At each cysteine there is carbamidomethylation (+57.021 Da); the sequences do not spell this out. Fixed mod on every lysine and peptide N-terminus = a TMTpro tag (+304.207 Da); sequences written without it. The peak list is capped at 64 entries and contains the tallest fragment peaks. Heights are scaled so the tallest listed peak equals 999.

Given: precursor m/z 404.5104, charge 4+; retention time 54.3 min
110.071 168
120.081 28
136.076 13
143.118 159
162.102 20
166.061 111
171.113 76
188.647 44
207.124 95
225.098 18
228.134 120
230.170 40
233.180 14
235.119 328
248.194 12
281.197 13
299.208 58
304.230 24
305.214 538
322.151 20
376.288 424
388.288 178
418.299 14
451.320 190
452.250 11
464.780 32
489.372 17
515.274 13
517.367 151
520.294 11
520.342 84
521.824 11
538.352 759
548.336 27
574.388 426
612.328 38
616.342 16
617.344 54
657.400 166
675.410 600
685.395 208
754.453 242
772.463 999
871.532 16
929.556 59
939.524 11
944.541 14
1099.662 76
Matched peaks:
y1: 451.320
y2: 538.352
y3: 675.410
y4: 772.463
y5: 871.532
y6 2+: 464.780
b2: 517.367
b3: 574.388
y2-H2O: 520.342
y3-H2O: 657.400
y4-H2O: 754.453
a1: 376.288
a2: 489.372
internal IG-CO: 143.118
internal IG: 171.113
internal PH-CO: 207.124
internal HS: 225.098
internal GLG: 228.134
internal PH: 235.119
internal PHS: 322.151
immonium H: 110.071
whole tag: 305.214
Ranked matches:
1. VIGLGVPHSK (confidence 0.99)
PTMs: only the fixed ones
Monoisotopic mass: 1614.0114 Da
Precursor error: +0.7 ppm
Residues whose order the peaks leave open: V1-I2

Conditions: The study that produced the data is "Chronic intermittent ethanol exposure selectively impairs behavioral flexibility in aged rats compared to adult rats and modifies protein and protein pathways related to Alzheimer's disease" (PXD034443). Species sampled: Rattus norvegicus. Conditions of this sample: material: hippocampus; time: young adult (8 weeks old at start); tmt mix: ethanol gavage and water gavage rats; fraction: 20. Proteins were digested with trypsin. Analysis was carried out on Q Exactive HF.